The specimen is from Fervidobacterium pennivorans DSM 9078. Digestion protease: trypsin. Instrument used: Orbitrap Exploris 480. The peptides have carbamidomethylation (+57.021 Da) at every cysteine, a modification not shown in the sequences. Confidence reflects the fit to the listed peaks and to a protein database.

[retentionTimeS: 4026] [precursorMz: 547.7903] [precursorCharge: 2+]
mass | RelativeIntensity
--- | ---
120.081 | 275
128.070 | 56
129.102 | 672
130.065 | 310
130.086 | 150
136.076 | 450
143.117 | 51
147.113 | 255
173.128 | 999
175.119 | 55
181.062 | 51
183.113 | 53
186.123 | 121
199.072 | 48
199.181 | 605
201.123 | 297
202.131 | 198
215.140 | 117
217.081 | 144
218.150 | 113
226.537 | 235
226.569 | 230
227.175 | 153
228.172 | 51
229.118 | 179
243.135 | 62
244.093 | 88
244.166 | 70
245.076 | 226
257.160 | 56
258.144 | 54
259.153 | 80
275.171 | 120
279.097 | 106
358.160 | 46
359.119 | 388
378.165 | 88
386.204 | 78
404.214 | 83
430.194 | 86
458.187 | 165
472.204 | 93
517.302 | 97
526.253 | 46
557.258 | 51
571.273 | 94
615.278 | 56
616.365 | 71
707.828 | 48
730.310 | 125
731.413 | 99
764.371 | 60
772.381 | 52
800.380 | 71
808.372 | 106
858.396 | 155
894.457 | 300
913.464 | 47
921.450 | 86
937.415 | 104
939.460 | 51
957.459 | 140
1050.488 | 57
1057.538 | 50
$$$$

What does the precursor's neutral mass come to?
The m/z less the proton mass (1.00728), all multiplied by 2, is 1093.566 Da.

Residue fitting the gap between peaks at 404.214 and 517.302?
Gap of 113.088 observed, consistent with residue mass 113.084 for leucine or isoleucine (L/I).

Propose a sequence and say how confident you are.
SIYDVLEQK (prob. 99%)

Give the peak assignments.
147.113 is y1 | 275.171 is y2 | 404.214 is y3 | 517.302 is y4 | 259.153 is y4(2+) | 616.365 is y5 | 894.457 is y7 | 201.123 is b2 | 129.102 is y1-18 | 130.086 is y1-17 | 257.160 is y2-18 | 258.144 is y2-17 | 386.204 is y3-18 | 183.113 is b2-18 | 173.128 is a2 | 378.165 is YDV internal | 136.076 is Imm-Y

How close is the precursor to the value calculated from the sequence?
We calculate m/z 547.7900, so the error is +0.5 ppm.

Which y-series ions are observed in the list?
y1, y2, y3, y4, y5 and y7.